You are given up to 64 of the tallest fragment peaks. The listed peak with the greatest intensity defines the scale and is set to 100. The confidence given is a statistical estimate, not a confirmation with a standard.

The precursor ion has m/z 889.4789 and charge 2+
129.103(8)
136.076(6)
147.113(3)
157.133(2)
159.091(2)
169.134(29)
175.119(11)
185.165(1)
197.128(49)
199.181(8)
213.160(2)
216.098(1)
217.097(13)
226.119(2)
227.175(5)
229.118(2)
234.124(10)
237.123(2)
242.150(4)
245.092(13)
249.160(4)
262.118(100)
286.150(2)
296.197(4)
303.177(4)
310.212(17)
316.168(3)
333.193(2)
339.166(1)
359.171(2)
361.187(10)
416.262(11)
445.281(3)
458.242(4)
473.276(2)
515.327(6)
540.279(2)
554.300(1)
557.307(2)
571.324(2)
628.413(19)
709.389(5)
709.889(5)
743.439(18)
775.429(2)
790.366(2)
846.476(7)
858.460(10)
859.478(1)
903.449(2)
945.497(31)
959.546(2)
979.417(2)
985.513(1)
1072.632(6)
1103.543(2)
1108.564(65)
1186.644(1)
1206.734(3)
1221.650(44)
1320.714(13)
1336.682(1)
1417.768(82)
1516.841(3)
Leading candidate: FNVPVIYSDDIVLQR
Probability: 99%
Modified residues: none
Elemental formula: C82H128N20O24
Bond coverage: 13 of 14
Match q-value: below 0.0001
Order not fixed by the main ion series: F1-N2
Peak annotations: 175.119 y1 | 303.177 y2 | 416.262 y3 | 515.327 y4 | 628.413 y5 | 743.439 y6 | 858.460 y7 | 945.497 y8 | 1108.564 y9 | 1221.650 y10 | 1320.714 y11 | 1417.768 y12 | 709.389 y12++ | 1516.841 y13 | 262.118 b2 | 361.187 b3 | 458.242 b4 | 557.307 b5 | 286.150 y2-NH3 | 245.092 b2-NH3 | 540.279 b5-NH3 | 234.124 a2 | 333.193 a3 | 169.134 internal VP-CO | 185.165 internal VI-CO | 197.128 internal VP | 213.160 internal VI | 229.118 internal DI | 242.150 internal LQ | 296.197 internal VPV | 310.212 internal PVI | 473.276 internal PVIY | 136.076 imm Y | 709.889 y12++ M+1

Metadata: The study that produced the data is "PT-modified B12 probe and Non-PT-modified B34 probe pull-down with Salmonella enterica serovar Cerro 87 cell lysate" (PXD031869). organism=Salmonella enterica subsp. enterica serovar Cerro. The sample: strain: Cerro 87; material: cell lysate pull-down; medium: LB; treatment: PT-modified DNA probe B12 pull-down. For digestion, trypsin was used. Recorded on Q Exactive.